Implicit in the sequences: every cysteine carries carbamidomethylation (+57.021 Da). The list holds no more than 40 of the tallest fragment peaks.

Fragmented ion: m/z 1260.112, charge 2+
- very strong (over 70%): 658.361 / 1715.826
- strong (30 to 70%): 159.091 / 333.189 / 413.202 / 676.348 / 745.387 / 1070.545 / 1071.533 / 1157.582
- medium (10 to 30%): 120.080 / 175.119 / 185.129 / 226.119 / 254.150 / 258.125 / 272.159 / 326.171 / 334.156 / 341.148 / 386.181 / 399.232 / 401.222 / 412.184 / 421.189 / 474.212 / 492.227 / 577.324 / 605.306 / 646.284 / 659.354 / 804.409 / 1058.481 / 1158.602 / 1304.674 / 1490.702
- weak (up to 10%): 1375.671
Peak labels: 333.189 y_2; 658.361 y_5; 745.387 y_6; 1070.545 y_9; 1157.582 y_10; 1304.674 y_11; 1375.671 y_12; 1490.702 y_13; 1715.826 y_15; 185.129 b_2; 272.159 b_3; 605.306 b_5; 676.348 b_6; 804.409 b_7; 254.150 b_3-18; 401.222 b_4-18; 226.119 internal QP; 258.125 internal WA; 326.171 internal PEV; 334.156 internal FW; 341.148 internal PQD; 386.181 internal WAQ; 412.184 internal PQDA; 413.202 internal SPEV; 421.189 internal SFW; 492.227 internal ASFW; 646.284 internal PQDAFS; 120.080 imm(F); 159.091 imm(W)
Candidates: {"LASFWAQPQDAFSPEVSPEVWK": "99%"}
Theoretical neutral mass: 2518.2169 Da
Organism: Rattus norvegicus
Precursor neutral mass: 2518.209 Da
Residues the ladder does not order: L1-A2, F4-W5, P8-Q9, P14-V16, P18-V20, W21-K22

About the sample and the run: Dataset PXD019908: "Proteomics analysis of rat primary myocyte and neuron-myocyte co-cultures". Species sampled: Rattus norvegicus. Conditions of this sample: material: neonatal cardiomyocyte and sympathetic neuron co-culture cells; treatment: co-culture with sympathetic stellate neurons. Proteins were proteolysed with trypsin. What were the spectra measured on? Q Exactive.